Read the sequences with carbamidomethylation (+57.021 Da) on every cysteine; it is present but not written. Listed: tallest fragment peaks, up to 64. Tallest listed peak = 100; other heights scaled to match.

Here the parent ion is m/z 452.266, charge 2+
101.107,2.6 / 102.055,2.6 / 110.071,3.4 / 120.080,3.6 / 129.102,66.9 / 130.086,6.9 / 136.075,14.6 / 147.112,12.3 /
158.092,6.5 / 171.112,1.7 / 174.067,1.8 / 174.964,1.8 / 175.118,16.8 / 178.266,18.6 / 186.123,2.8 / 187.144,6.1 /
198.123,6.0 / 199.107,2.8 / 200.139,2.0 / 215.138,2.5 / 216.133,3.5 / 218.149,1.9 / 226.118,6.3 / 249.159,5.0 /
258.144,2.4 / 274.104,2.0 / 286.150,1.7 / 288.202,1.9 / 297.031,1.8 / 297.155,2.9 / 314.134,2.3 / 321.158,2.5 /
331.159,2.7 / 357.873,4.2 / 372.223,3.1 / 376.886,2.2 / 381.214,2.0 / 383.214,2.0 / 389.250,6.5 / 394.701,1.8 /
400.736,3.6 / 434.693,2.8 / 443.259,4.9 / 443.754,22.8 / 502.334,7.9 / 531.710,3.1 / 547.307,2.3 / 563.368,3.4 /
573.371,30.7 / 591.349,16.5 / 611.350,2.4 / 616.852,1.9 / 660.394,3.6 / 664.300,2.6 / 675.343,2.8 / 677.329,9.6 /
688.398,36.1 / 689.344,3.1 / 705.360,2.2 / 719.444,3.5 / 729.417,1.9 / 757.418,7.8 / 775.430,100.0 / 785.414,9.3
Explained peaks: y1 +R (175.118), y2 +L (288.202), y3 +T (389.250), y4 +L (502.334), y5 +A (573.371), y6 +D (688.398), y7 +S (775.430), b2 +KS (216.133), b3 +D (331.159), b5²⁺ +AL (258.144), b7 +TL (729.417), y1-NH3 (158.092), y3-NH3 (372.223), y7-H2O (757.418), b2-H2O (198.123), b2-NH3 (199.107), b3-NH3 (314.134), a1 (101.107), precursor-H2O²⁺ (443.259), precursor-NH3²⁺ (443.754), LT-CO internal (187.144), LT internal (215.138), SDA internal (274.104)
Sequences that fit:
* KSDALTLR (0.99)
PTMs: none
Formula: C38H70N12O13
Theoretical neutral mass: 902.5185 Da
Intensity explained: 53%
Bonds covered: 7 of 7
Observed mass: 902.517 Da
Stretches of unproven order: none

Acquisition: Experimental condition: organism: Papio (baboon). Digestion was done with trypsin. These are HCD spectra acquired on Orbitrap Fusion Lumos.